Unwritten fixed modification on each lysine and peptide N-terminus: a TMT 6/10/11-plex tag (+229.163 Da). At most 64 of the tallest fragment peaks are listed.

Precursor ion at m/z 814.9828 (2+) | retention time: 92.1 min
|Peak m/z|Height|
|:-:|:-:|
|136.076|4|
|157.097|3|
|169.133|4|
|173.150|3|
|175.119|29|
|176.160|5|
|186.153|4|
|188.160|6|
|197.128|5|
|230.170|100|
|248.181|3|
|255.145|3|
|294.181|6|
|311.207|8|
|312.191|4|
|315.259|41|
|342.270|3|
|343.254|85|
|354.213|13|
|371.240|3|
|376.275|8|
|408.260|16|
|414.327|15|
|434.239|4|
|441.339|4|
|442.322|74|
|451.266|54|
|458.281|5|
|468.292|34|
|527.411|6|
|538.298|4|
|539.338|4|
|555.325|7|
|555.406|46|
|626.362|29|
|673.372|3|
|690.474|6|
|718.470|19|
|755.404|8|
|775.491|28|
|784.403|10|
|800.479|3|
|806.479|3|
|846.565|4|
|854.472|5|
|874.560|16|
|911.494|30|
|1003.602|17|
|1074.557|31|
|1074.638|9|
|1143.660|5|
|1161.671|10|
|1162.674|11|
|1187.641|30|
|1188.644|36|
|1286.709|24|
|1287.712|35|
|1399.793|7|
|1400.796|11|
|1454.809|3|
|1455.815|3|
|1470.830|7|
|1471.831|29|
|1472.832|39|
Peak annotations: 230.170 is intact tag; 343.254 is b1; 442.322 is b2; 451.266 is y4-NH3; 555.406 is b3; 315.259 is a1; 1188.644 is y11 iso1; 1287.712 is y12 iso1; 468.292 is y4; 1074.557 is y10; 1187.641 is y11; 911.494 is y9; 175.119 is y1; 626.362 is y6; 775.491 is b5; 1286.709 is y12; 718.470 is b4; 1003.602 is b7; 874.560 is b6; 414.327 is a2; 354.213 is y3-NH3; 1162.674 is b9 iso1; 1161.671 is b9; 1074.638 is b8; 755.404 is y7; 555.325 is y5; 527.411 is a3; 690.474 is a4; 294.181 is internal-PPV; 1143.660 is b9-H2O; 197.128 is internal-PV; 854.472 is y8; 136.076 is Y immonium; 846.565 is a6; 538.298 is y5-NH3; 169.133 is internal-PV-CO; 157.097 is internal-GV; 371.240 is y3
Rank 1: LVLYGVEASPPVR
How sure: confident
Intensity explained: 82%; Backbone bonds with an ion: 11 of 12; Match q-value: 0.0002; Observed mass: 1627.951 Da

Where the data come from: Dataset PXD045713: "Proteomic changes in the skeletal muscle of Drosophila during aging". The sample analysed here came from Drosophila melanogaster. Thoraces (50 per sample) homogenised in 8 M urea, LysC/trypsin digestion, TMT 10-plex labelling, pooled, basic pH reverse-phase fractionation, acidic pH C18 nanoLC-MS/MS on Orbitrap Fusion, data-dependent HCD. The sample: run type: fraction series; strain: w1118; material: thorax (skeletal muscle), male; mixed conditions: age 1 week and 8 weeks; fraction: 9. The sample was digested using trypsin. MS instrument: Orbitrap Fusion | fragmentation: HCD.